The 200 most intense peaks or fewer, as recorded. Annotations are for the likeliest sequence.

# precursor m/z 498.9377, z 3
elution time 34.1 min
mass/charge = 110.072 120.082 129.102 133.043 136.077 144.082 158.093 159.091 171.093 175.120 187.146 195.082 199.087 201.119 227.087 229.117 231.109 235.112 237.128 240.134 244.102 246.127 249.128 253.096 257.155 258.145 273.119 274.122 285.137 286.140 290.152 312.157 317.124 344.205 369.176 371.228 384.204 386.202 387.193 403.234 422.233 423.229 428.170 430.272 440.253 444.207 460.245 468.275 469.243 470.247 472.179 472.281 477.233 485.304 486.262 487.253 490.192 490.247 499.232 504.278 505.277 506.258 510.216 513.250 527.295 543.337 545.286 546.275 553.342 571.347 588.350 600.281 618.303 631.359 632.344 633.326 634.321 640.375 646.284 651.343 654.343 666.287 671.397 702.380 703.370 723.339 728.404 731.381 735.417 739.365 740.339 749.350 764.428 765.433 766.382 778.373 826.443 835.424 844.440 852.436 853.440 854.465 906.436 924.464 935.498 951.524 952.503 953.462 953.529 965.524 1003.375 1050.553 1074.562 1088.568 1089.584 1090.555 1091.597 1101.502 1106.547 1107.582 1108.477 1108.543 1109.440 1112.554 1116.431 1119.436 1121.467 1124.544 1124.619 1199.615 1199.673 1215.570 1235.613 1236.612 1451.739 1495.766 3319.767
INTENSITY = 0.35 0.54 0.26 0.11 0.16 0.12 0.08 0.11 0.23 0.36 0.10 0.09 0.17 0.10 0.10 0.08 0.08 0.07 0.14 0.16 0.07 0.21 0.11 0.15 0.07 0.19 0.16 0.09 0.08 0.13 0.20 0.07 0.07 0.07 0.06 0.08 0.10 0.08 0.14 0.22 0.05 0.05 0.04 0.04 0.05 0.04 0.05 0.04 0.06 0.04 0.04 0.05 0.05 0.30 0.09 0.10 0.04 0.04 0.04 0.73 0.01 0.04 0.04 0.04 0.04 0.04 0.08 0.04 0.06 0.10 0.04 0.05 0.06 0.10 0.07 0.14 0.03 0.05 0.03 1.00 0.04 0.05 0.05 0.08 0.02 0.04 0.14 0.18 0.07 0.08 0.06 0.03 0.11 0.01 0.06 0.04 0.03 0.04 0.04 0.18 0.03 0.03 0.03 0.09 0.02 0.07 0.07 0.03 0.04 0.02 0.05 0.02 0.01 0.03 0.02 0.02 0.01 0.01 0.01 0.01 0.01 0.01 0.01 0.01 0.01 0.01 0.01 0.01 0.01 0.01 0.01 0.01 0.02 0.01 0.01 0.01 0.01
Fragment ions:
120.08: F immonium
133.04: C(cam) immonium
158.09: y(1)-17
175.12: y(1)
273.12: y(2)-17
290.15: y(2)
371.23: b(3)
386.20: y(3)-17
403.23: y(3)
472.28: b(4)
477.23: int(FTLD)
486.26: y(4)-18
487.25: y(4)-17
504.28: y(4)
505.28: y(4) 13C
553.34: b(5)-18
571.35: b(5)
618.30: y(10)-18^2
633.33: y(5)-18
634.32: y(5)-17
651.34: y(5)
731.38: b(6)
764.43: y(6)
765.43: y(6) 13C
826.44: b(7)-18
906.44: y(7)-18
924.46: y(7)
1074.56: b(9)-18
1235.61: y(10)-18
1236.61: y(10)-18 13C
Proposed peptide: IKETVC(+57.02)IFTLDR 99%
Modified residues: carbamidomethylation on C6
Formula: C66H111N17O20S
Theoretical neutral mass: 1493.7912 Da
Backbone bonds with an ion: 9 of 11
Measured neutral mass: 1493.791 Da

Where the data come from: Organism(s): Oryctolagus cuniculus cuniculus. The sample: strain: paternal line R; material: spermatozoa. The protease here was trypsin. The data come from TripleTOF 5600.